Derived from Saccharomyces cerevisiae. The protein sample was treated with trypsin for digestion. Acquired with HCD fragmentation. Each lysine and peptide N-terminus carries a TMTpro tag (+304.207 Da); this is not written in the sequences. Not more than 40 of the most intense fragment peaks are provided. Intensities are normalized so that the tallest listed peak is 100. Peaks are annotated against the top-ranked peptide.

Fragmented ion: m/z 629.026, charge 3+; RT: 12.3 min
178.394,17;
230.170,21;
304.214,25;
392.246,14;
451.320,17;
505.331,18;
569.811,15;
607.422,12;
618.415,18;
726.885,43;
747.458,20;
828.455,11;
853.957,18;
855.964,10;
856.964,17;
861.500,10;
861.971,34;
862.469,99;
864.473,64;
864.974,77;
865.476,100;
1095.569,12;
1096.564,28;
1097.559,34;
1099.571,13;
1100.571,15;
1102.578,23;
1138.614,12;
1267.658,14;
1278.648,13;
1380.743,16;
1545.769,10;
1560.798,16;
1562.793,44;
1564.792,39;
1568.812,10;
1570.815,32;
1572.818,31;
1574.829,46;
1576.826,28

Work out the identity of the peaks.
  304.214 y2++
  747.458 b4
  505.331 b2
  618.415 b3
  451.320 y1
  1380.743 y9
  569.811 y7++
  1267.658 y8
  392.246 b1
  1278.648 b9
  607.422 y2
  1138.614 y7
  861.500 b5

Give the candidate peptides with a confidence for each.
SILENSTNDRK (firm)

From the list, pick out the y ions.
y1, y2, y7, y8 and y9.

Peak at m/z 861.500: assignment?
m/z 861.500 corresponds to b5, i.e. the first 5 residues (SILEN), charge 1+.